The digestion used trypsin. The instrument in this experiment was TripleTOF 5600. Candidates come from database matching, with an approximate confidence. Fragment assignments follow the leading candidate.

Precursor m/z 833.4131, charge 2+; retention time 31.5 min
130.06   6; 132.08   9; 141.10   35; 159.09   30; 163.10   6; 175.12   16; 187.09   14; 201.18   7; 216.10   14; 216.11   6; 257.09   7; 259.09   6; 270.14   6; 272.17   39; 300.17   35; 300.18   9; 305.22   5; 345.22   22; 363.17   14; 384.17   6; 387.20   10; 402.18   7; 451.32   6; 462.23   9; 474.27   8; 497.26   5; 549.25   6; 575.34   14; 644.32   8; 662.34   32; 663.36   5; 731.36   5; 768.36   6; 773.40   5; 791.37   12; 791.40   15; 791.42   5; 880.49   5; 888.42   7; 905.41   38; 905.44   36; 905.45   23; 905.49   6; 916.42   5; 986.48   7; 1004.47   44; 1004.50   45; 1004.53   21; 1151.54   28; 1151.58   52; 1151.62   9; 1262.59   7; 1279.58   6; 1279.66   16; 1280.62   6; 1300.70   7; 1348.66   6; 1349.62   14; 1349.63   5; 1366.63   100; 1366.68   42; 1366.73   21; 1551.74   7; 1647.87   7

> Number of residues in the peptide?
Length: 14 residues.

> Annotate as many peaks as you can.
Imm-W = 159.09; y1+ = 175.12; a2+ = 272.17; b2+ = 300.17; y3+ = 345.22; int(SQF) = 363.17; int(WSQ-H2O) = 384.17; b3+ = 387.20; int(WSQ) = 402.18; y4+ = 474.27; b4-H2O+ = 497.26; int(WSQF) = 549.25; b5-H2O+ = 644.32; b5+ = 662.34; y13-NH3++ = 768.36; y7+ = 791.40; y8-NH3+ = 888.42; y8+ = 905.44; b8-H2O+ = 986.48; b8+ = 1004.47; y9+ = 1004.50; y10+ = 1151.58; y11-NH3+ = 1262.59; y12-H2O+ = 1348.66; y12-NH3+ = 1349.63; y12+ = 1366.68

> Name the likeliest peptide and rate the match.
IWSQFVNESTEGLR (confidence 99%)

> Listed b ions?
b2, b3, b5 and b8.